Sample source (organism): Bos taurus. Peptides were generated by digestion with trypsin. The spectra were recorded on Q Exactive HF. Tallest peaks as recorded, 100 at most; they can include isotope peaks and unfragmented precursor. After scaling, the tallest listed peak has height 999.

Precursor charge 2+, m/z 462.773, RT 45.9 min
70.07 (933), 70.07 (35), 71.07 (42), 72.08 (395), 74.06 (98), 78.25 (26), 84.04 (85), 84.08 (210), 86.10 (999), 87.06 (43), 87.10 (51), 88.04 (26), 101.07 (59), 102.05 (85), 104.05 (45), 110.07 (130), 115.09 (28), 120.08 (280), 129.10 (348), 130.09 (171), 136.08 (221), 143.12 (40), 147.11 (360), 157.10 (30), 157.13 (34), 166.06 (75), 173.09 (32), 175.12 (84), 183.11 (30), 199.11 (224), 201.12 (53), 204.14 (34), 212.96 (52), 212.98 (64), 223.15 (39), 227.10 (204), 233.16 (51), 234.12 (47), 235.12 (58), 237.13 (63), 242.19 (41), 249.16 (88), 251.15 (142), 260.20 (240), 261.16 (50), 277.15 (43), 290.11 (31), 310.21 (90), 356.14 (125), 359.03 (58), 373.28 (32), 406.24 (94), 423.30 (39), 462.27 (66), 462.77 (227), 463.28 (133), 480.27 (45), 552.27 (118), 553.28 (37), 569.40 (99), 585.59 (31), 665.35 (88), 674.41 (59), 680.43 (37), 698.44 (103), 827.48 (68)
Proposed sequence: PEEPVLLK
Match confidence: 0.99
Alternatives: none
PTMs: none | Chemical formula: C43H73N9O13 | Monoisotopic mass: 923.5328 Da | Share of listed intensity explained: 67% | Bond coverage: 6 of 7 | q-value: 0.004 | Protein: Aldo-keto reductase family 1 member A1 (AKR1A1, Q3ZCJ2) | Neutral mass: 923.531 Da | Termini: one end was not made by the enzyme | Residues the ladder does not order: P4-V5
Peak annotations: 86.10 immonium L/I; 70.07 immonium P; 72.08 immonium V; 147.11 y1; 129.10 y1-H2O; 260.20 y2; 462.77 precursor 2+; 199.11 a2; 84.08 immonium K-NH3; 227.10 b2; 130.09 y1-NH3; 356.14 b3; 552.27 b5; 698.44 y6; 569.40 y5; 310.21 internal PVL; 665.35 b6; 102.05 immonium E; 84.04 immonium E-H2O; 827.48 y7; 87.10 immonium L/I M+1; 71.07 immonium P M+1; 242.19 y2-H2O; 423.30 internal PVLL; 680.43 y6-H2O; 373.28 y3